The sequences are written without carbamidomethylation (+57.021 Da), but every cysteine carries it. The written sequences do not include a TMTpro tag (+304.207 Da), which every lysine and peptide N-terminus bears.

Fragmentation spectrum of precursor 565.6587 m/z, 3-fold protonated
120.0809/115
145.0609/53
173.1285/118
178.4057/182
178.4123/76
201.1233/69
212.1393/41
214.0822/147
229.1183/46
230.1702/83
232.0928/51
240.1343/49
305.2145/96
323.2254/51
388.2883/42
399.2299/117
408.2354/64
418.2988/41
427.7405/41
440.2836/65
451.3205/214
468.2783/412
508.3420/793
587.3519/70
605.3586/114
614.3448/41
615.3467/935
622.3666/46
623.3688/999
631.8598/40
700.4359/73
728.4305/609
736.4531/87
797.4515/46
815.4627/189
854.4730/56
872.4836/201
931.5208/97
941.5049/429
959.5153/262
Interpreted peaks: 451.32: y1, 508.34: y2, 623.37: y3, 736.45: y4, 614.34: y9(2+), 468.28: b1, 615.35: b2, 728.43: b3, 815.46: b4, 872.48: b5, 959.52: b6, 605.36: y3-H2O, 797.45: b4-H2O, 854.47: b5-H2O, 941.50: b6-H2O, 440.28: a1, 587.35: a2, 700.44: a3, 931.52: a6, 145.06: int(SG), 173.13: int(LS-CO), 201.12: int(LS), 214.08: int(SGS-H2O), 229.12: int(LD), 232.09: int(SGS), 120.08: immonium F, 305.21: tag ion
Putative IDs: {"YFLSGSLDGK": 0.99}
Elemental formula: C66[13C]14H125N13[15N]4O22
Calculated monoisotopic mass: 1693.9536 Da
Precursor mass error: +0.4 ppm
Share of listed intensity explained: 88%
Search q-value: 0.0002
Neutral mass: 1693.954 Da

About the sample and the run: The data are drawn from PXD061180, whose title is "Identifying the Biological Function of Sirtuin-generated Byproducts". Biological source: Homo sapiens. The study asks whether O-acetyl-ADP-ribose, a byproduct of sirtuin deacetylation, and related metabolites bind proteins. HCT116 cell lysates were treated with water or each metabolite, heated over a temperature gradient, and the soluble proteome was quantified in one TMTpro multiplex using a proteome integral solubility (PISA) assay. The runs are basic reversed-phase fractions of that single multiplex. Recorded for this sample: strain: HCT116; material: cell lysate; extract: soluble fraction after 48-58 °C heat gradient; multiplexed treatments: water control, O-acetyl-ADP-ribose, ADP-ribose, nicotinamide, NAD, AMP (1 mM each). Protease used: trypsin. Instrument = Orbitrap Fusion Lumos; fragmentation = HCD.